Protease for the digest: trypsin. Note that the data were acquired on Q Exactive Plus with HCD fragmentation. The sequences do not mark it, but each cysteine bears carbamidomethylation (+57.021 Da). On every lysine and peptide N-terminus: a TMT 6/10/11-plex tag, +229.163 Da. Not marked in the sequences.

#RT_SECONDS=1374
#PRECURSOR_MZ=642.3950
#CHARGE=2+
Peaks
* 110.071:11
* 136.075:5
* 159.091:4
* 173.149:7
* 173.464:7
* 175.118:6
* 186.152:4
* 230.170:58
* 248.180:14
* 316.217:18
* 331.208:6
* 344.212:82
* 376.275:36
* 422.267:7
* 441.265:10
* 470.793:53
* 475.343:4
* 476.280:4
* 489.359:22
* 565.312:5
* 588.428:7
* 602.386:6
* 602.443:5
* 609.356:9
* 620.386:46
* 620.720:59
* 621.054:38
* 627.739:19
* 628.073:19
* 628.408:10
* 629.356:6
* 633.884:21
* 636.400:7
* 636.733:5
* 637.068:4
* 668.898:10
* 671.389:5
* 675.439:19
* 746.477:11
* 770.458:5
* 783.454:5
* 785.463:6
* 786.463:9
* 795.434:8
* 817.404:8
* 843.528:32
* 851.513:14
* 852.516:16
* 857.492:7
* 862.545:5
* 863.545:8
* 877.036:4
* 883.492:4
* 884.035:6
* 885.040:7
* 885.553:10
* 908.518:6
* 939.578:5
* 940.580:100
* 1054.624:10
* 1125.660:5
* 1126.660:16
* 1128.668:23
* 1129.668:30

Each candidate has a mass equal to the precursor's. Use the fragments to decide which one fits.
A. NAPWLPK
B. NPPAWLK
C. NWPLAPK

B, which is NPPAWLK. Matches among the b and y ions: 5 for A, 13 for B and 5 for C.

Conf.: confident
Fragment annotation: 159.091 Imm-W, 230.170 intact tag, 316.217 a1, 344.212 b1, 376.275 y1, 422.267 y5++, 441.265 b2, 470.793 y6++, 489.359 y2, 565.312 internal-PPAWL, 609.356 b4, 633.884 parent-NH3++, 675.439 y3, 746.477 y4, 795.434 b5, 843.528 y5, 908.518 b6, 940.580 y6